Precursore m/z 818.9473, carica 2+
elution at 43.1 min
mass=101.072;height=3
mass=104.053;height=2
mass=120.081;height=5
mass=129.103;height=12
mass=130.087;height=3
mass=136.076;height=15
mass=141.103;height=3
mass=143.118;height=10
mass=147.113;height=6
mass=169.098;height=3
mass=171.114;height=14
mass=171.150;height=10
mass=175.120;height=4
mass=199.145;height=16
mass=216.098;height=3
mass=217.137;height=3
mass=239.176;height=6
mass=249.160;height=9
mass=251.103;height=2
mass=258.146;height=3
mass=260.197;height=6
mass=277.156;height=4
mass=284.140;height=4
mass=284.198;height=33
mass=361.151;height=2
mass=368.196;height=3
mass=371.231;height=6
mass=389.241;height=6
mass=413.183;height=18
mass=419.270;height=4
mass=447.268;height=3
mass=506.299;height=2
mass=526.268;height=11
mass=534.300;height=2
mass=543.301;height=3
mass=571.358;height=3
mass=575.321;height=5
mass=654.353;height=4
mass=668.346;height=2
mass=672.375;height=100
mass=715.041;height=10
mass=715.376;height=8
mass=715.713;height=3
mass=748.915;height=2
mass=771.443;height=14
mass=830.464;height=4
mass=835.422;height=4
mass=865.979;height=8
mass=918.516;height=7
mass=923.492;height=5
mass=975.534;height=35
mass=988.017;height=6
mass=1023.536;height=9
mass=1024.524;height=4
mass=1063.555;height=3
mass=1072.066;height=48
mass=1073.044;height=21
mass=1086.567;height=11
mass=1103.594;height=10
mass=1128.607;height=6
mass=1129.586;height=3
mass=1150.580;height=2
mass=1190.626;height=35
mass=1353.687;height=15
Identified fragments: Q immonium (101.072); F immonium (120.081); y1-H2O (129.103); y1-NH3 (130.087); Y immonium (136.076); a2 (143.118); y1 (147.113); b2 (171.114); internal SQ (216.098); internal LY-CO (249.160); internal YS (251.103); y2 (260.197); internal LY (277.156); internal PW (284.140); b3 (284.198); y3-H2O (371.231); y3 (389.241); internal PWE (413.183); internal PWEL (526.268); y4 (575.321); y11-H2O++ (668.346); y5 (672.375); y6 (771.443); y7 (918.516); y8 (975.534); y9-NH3 (1086.567); y9 (1103.594); y10 (1190.626); y11 (1353.687)
Interpretation: GLLYSQGFVPWELK
Estimated probability: 99%
Modifications: none
Calculated monoisotopic mass: 1635.8661 Da
Precursor error: +8.5 ppm
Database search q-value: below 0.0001
Source protein: Protein DVU_0531 (DVU_0531, P33393)
Location: 146-159
Taxon: Nitratidesulfovibrio vulgaris
Observed mass: 1635.880 Da
Order taken from the database: G1-L2

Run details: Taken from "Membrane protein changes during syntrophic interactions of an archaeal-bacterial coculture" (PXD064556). Organisms in this study: Nitratidesulfovibrio vulgaris str. Hildenborough and Methanococcus maripaludis S2. Sample conditions: material: whole cells; medium: CCMA medium, anaerobic, 37 °C; time: stationary phase. Proteolysis was carried out with trypsin. Acquisition: HCD on Orbitrap Exploris 480.